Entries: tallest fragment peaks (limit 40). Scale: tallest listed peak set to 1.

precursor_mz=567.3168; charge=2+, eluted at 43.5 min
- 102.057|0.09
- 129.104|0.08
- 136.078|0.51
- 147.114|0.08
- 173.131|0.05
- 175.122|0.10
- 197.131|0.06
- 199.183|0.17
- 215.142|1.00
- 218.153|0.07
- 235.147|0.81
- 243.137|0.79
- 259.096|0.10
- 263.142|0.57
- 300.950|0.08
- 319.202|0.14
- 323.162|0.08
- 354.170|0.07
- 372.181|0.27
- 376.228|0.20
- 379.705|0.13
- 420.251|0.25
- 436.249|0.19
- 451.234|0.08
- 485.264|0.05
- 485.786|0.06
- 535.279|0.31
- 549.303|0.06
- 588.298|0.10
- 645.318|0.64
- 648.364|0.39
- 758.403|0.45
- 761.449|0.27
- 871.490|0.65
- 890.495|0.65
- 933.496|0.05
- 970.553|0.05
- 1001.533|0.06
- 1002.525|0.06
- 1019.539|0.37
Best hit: YVLIGHFER - 99%
Mods: none; Precursor error: +14.2 ppm; Share of listed intensity explained: 46%; Bonds covered: 7 of 8; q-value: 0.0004; Measured neutral mass: 1132.619 Da
Explained peaks: 102.06 imm(E), 136.08 imm(Y), 175.12 y1, 235.15 a2, 263.14 b2, 323.16 y5++, 376.23 b3, 379.71 y6++, 436.25 y7++, 451.23 y3, 485.79 y8++, 588.30 y4, 645.32 y5, 758.40 y6, 871.49 y7, 970.55 y8
Likely interfering peptide: IEELLDTTAK, 2+, precursor 566.82. Ions: 147.11 y1, 218.15 y2, 243.14 b2, 319.20 y3, 372.18 b3, 420.25 y4, 485.26 b4, 535.28 y5, 648.36 y6, 761.45 y7, 890.50 y8, 1019.54 y9

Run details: Experimental condition: material: bacterial cells; medium: meat simulation medium; time: exponential growth phase. Proteins were cut into peptides with trypsin. The mass spectrometer used was Q Exactive HF-X, with HCD as the fragmentation method.